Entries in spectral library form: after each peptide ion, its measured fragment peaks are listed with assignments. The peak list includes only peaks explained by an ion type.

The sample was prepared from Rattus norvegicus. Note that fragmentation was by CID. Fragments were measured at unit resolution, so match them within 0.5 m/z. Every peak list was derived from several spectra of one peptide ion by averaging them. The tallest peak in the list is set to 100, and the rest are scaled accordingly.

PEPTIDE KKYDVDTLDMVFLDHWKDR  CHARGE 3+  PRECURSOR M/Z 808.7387
371.50  18.7 [y5^2]
535.40  5.5 [b4]
604.40  11.4 [y4]
674.20  14.8 [y10^2]
741.40  20.6 [y5]
742.50  10.0 [y5 isotope]
749.40  6.3 [b6]
766.40  100.0 [y18^3]
838.70  15.2 [y13^2]
842.70  4.9 [b14^2]
856.40  9.4 [y6]
857.50  5.2 [y6 isotope]
895.90  11.2 [y14^2]
911.10  6.0 [b15^2]
945.70  24.5 [y15^2]
969.50  5.9 [y7]
1003.20  18.7 [y16^2]
1068.20  4.8 [b17^2]
1078.50  6.0 [b9]
1084.70  81.8 [y17^2]
1116.50  19.4 [y8]
1117.50  14.9 [y8 isotope]
1125.80  22.4 [b18^2]
1139.70  9.2 [y18-18^2]
1148.90  29.4 [y18^2]
Estimated probability: 0.99

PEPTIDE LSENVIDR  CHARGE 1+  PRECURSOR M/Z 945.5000
525.20  8.4 [b5-18]
543.20  13.0 [b5]
599.40  19.4 [y5-17]
616.40  100.0 [y5]
745.40  9.7 [y6]
927.40  95.2 [p-18]
Estimated probability: 0.99